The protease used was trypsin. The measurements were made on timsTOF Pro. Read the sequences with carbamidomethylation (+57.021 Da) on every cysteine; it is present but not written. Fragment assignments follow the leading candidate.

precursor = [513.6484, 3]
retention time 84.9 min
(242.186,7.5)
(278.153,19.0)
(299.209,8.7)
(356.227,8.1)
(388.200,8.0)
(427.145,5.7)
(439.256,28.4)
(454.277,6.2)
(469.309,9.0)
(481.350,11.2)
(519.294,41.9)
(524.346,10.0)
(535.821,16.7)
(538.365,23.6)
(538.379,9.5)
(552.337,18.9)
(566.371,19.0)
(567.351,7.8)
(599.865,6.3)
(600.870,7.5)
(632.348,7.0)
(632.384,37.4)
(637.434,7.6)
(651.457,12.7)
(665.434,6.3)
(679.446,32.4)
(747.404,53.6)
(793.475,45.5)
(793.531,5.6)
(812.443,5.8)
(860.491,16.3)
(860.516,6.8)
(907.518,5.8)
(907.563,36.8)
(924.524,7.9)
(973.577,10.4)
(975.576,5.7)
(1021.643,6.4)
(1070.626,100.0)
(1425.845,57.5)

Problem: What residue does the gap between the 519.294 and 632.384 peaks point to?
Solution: It works out to 113.090, which fits leucine or isoleucine (L/I) (residue mass 113.084).

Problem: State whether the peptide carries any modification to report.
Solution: Nope.

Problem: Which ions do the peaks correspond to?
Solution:
1070.626	y9
1425.845	y13
747.404	y6
519.294	y4
632.384	y5
907.563	b9
679.446	b7
439.256	internal PLLD
278.153	y2
566.371	b6
552.337	internal PLLDI
535.821	y9++
860.491	y7
651.457	a7
973.577	y8
469.309	b5
299.209	internal GLK
356.227	internal GGLK
388.200	y3-H2O
242.186	internal LK
599.865	y10++
454.277	b9++

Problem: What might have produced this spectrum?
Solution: LGGLKPLLDILQMK
Certainty: 99%

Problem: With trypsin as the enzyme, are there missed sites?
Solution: Zero.

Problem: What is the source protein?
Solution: HECT-type E3 ubiquitin transferase (JYZ213_LOCUS19605, A0A814LRF8, Adineta steineri), residues 2303 to 2316 (not unique: other genes encoding it, 6).

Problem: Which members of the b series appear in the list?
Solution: b5, b6, b7 and b9.

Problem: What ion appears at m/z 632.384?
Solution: The ion observed at m/z 632.384 is y5. It represents the last 5 residues (ILQMK), charge 1+.